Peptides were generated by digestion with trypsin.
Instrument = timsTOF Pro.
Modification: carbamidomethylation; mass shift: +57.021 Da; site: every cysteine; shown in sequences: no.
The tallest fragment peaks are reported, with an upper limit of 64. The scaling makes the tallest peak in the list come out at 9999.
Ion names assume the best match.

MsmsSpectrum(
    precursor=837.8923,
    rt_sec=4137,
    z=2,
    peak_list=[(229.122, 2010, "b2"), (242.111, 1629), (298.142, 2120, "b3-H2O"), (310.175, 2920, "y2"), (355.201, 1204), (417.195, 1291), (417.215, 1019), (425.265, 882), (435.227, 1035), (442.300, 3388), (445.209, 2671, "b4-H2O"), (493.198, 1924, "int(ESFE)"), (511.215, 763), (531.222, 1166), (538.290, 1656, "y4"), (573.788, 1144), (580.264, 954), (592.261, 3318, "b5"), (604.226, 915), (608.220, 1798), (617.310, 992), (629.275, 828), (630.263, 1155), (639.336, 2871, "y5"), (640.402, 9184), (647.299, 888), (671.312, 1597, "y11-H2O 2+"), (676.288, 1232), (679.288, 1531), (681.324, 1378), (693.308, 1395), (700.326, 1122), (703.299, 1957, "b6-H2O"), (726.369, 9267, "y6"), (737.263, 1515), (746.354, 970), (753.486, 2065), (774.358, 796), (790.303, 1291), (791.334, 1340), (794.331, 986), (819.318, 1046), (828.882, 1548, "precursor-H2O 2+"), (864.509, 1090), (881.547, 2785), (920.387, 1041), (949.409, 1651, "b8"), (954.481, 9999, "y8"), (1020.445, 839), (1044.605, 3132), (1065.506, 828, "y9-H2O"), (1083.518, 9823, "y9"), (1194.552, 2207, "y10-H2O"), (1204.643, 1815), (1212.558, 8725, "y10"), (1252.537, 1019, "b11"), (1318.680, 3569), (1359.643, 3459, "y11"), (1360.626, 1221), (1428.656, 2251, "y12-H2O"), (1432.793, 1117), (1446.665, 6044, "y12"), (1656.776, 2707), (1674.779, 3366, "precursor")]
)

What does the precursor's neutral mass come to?
Applying (m/z − 1.00728) × 2 yields 1673.770 Da.

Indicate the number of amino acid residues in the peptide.
It has 14 residues.

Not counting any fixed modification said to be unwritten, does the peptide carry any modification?
No modifications to list.

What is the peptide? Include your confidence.
#1 VESFEEDLSTDIYK (99%)

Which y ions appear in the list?
y2, y4, y5, y6, y8, y9, y10, y11 and y12.